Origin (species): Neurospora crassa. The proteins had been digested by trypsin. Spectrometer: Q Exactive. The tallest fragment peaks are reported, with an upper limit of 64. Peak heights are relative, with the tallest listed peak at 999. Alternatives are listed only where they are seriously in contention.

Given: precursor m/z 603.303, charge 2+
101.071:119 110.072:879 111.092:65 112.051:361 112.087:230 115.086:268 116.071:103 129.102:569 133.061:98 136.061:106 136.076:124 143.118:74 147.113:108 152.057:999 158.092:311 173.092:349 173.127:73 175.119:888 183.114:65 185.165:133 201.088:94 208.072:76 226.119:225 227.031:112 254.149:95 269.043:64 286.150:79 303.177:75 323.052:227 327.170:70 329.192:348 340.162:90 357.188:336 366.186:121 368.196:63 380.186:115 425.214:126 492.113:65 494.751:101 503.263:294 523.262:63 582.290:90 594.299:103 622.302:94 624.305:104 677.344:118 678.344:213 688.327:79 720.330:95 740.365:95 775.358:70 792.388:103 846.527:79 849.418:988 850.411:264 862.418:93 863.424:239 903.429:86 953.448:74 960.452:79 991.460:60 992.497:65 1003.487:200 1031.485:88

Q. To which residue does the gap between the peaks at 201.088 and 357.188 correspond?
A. The spacing of 156.100 matches arginine (R), whose residue mass is 156.101.

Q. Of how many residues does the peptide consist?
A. 11 residues.

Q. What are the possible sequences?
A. AERPQTGYGAR
Confidence: almost certain, 99%

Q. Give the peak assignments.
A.
immonium Q: 101.071
immonium R-NH3: 112.087
immonium Y: 136.076
y1-NH3: 158.092
a2: 173.092
y1: 175.119
b2: 201.088
internal PQ: 226.119
y3-NH3: 286.150
y3: 303.177
a3: 329.192
b3-NH3: 340.162
b3: 357.188
y8++: 425.214
y9-NH3++: 494.751
y9++: 503.263
y5: 523.262
b5: 582.290
p-H2O++: 594.299
y6: 624.305
b7: 740.365
y8: 849.418
b8: 903.429
b9: 960.452
a10: 1003.487
b10: 1031.485

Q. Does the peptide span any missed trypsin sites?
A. Missed cleavages: none.

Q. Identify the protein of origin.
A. Nuclear pore protein (NCU01702, Q7RVQ2), residues 300 to 310.